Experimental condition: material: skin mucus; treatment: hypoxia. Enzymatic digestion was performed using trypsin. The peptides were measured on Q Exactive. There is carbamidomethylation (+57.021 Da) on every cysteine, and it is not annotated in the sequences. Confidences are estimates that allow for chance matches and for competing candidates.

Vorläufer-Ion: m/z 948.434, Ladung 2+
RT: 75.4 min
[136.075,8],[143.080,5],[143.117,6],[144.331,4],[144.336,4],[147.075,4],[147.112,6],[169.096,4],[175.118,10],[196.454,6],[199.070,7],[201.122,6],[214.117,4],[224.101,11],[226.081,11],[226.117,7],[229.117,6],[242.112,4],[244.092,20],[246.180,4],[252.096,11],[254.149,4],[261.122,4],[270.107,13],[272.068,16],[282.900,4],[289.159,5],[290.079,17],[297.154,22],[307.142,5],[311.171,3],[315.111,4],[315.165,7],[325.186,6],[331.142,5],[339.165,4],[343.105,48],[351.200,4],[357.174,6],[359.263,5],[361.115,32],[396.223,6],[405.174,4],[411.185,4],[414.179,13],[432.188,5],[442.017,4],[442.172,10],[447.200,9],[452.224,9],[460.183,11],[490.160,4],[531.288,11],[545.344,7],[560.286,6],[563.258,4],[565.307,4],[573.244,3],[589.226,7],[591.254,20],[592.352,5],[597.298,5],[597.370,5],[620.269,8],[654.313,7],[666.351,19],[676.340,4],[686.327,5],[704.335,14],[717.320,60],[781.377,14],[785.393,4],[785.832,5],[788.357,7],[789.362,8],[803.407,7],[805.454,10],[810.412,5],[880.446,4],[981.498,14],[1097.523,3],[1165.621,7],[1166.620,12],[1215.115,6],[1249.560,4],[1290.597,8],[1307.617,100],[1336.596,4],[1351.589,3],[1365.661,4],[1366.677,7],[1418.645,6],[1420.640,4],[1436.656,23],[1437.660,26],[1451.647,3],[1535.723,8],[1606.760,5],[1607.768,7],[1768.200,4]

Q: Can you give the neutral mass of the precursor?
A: M = (m/z − 1.00728) × 2 = 1894.853 Da.

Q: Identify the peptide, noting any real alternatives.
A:
1. ECAVEPNDTVDTLYNR, high

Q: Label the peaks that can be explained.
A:
- Imm-Y, 136.075
- y1, 175.118
- internal TV, 201.122
- internal VE, 229.117
- b2-H2O, 272.068
- y2, 289.159
- b2, 290.079
- internal CAV, 331.142
- b3-H2O, 343.105
- b3, 361.115
- a4, 432.188
- b4-H2O, 442.172
- y3, 452.224
- b4, 460.183
- y4, 565.307
- b5, 589.226
- y11^2, 654.313
- y5, 666.351
- y6, 781.377
- y7, 880.446
- y8, 981.498
- y11-NH3, 1290.597
- y11, 1307.617
- y12-H2O, 1418.645
- y12, 1436.656
- y12+i, 1437.660
- y13, 1535.723
- y14, 1606.760
- y14+i, 1607.768

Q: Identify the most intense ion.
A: That peak, m/z 1307.617, is y11: the last 11 residues (PNDTVDTLYNR), charge 1+.

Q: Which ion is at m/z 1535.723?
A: The signal at m/z 1535.723 is annotated y13: the last 13 residues (VEPNDTVDTLYNR), charge 1+.

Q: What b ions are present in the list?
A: b2, b3, b4 and b5.